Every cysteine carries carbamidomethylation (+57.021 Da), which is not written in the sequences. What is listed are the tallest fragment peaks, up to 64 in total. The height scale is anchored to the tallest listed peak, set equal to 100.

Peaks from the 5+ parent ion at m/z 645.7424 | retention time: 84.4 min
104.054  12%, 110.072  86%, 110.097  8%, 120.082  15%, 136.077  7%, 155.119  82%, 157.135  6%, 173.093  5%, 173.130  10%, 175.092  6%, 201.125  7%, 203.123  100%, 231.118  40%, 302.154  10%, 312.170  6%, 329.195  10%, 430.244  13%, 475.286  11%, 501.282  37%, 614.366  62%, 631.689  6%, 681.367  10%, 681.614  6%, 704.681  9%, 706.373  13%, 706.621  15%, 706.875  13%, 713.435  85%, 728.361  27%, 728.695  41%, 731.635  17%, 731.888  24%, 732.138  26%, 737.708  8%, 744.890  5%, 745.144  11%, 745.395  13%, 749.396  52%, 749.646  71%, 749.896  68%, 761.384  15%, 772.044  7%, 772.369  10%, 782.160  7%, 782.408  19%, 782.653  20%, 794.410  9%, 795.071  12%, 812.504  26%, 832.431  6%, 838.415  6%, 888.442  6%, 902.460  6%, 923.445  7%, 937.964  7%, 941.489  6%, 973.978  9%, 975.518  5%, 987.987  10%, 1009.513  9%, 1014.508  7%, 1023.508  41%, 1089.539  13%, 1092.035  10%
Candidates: {"VMATTGGTNLRDDIMRLDDTVHVVIATPGR": "90%"}
Chemical formula: C135H230N42O45S2; Theoretical neutral mass: 3223.6442 Da; Protein match: Probable ATP-dependent RNA helicase DDX6 (DDX6, P26196); Taxon: Homo sapiens; Precursor neutral mass: 3223.676 Da; Stretches of unproven order: V1-M2, T5-D13, I14-V21, P28-R30
Peak assignments: {"y3": 329.20, "y4": 430.24, "y5": 501.28, "y6": 614.37, "y7": 713.44, "y8": 812.50, "y9^2+": 475.29, "y17^3+": 631.69, "y26^3+": 941.49, "b2": 231.12, "b3": 302.15, "y3-NH3": 312.17, "y13-H2O^2+": 681.37, "a2": 203.12, "imm. M": 104.05, "imm. H": 110.07}

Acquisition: Organism: Homo sapiens. The sample: extract: whole proteome; method: triplex SILAC (light/medium/heavy), basic reversed-phase fractionation, Q Exactive; silac mix: light DMSO, medium lenalidomide 1 uM, heavy lenalidomide 10 uM; fraction: 18. Protease used: trypsin. Fragmentation used: HCD.